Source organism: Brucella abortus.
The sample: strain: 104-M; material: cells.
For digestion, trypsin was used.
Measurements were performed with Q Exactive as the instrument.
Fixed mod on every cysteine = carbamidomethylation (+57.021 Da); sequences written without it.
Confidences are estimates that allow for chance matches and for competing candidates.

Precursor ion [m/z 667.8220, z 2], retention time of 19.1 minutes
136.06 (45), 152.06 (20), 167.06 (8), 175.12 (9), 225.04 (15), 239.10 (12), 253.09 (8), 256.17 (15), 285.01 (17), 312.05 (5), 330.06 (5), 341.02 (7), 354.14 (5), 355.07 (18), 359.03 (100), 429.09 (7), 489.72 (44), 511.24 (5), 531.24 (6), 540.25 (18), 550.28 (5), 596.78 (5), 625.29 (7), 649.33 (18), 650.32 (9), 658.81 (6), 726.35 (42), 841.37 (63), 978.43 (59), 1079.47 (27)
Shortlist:
* AALTHDTYSAER	99%
Mods: none; Molecular formula: C56H87N17O21; Calculated mass: 1333.6262 Da; Matched intensity: 52%; Bonds covered: 7 of 11; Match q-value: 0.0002; From protein: D-erythrulose-4-phosphate isomerase (eryI, Q9ZB26); Residues: 83-94; Order not shown by the fragments: Y8-E11
Peak identities:
y1 175.12
y5 625.29
y6 726.35
y7 841.37
y8 978.43
y8 2+ 489.72
y9 1079.47
y9 2+ 540.25
y10 2+ 596.78
b3 256.17
y9-H2O 2+ 531.24
parent-H2O 2+ 658.81
int HD 253.09
int THD 354.14